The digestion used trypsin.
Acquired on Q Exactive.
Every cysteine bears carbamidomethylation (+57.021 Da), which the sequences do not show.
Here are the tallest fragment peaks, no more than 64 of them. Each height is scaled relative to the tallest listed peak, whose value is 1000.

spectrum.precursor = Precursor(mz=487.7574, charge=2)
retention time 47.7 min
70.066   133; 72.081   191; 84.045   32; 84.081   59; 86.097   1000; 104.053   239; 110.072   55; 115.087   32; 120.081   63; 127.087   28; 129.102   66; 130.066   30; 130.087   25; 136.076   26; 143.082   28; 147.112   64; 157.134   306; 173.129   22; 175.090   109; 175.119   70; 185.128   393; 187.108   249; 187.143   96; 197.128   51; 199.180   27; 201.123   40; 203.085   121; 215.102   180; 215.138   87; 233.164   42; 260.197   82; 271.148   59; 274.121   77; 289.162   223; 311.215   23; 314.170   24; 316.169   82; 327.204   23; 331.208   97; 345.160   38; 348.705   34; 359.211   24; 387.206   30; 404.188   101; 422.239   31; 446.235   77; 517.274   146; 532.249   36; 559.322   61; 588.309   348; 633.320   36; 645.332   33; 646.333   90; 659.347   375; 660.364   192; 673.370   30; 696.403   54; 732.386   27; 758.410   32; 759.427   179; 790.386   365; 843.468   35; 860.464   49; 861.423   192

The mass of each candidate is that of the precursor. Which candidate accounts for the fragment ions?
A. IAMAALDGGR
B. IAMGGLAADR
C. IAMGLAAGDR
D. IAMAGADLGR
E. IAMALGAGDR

A, that is, IAMAALDGGR. The b and y ion matches total 11 for A, 6 for B, 6 for C, 8 for D and 8 for E.

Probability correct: 0.99
Peak annotations: {"y1": 175.119, "y3": 289.162, "y4": 404.188, "y5": 517.274, "y6": 588.309, "y7": 659.347, "y8": 790.386, "y9": 861.423, "b2": 185.128, "b3": 316.169, "b4": 387.206, "a2": 157.134, "a4": 359.211, "internal AA-CO": 115.087, "internal AA": 143.082, "internal AM-CO": 175.090, "internal AM": 203.085, "internal AMA": 274.121, "internal AMAA": 345.160, "immonium L/I": 86.097, "immonium M": 104.053}